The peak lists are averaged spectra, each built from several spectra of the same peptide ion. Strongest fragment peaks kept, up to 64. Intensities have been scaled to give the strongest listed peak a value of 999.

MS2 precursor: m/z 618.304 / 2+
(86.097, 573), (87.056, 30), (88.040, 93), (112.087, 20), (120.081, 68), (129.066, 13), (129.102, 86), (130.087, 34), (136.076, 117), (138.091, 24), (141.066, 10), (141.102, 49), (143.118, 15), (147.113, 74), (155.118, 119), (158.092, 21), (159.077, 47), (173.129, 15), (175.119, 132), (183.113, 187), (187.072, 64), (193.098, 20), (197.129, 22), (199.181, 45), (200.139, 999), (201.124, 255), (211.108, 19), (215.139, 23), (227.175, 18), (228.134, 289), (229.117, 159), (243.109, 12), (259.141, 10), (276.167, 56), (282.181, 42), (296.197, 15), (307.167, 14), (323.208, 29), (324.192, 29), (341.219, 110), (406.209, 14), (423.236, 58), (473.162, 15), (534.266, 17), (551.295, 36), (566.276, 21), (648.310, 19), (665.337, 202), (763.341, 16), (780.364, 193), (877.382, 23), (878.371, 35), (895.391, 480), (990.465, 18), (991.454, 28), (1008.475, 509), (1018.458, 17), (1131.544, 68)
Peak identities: 175.12 y1 +R | 276.17 y2 +T | 423.24 y3 +F | 551.30 y4 +Q | 665.34 y5 +N | 780.36 y6 +D | 895.39 y7 +D | 1008.48 y8 +L | 228.13 b2 +NL | 341.22 b3 +L | 158.09 y1-NH3 | 259.14 y2-NH3 | 406.21 y3-NH3 | 534.27 y4-NH3 | 648.31 y5-NH3 | 763.34 y6-NH3 | 877.38 y7-H2O | 878.37 y7-NH3 | 990.47 y8-H2O | 991.45 y8-NH3 | 211.11 b2-NH3 | 323.21 b3-H2O | 324.19 b3-NH3 | 87.06 a1 | 200.14 a2 | 199.18 int(LL-CO) | 201.12 int(LD-CO) | 227.18 int(LL) | 229.12 int(LD) | 243.11 int(NQ) | 473.16 int(DDNQ) | 86.10 immonium L/I | 88.04 immonium D | 112.09 immonium R-NH3 | 120.08 immonium F
Top hit: NLLDDNQFTR (0.99)
Modifications: none
Formula: C52H82N16O19
Calculated monoisotopic mass: 1234.5942 Da
Share of listed intensity explained: 81%
Bond coverage: 8 of 9
Protein match: Outer membrane porin C (ompC, P06996)
Protein positions: 340-349
Species: Escherichia coli

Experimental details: The sample material stems from Escherichia coli. Ion dissociation was performed by HCD.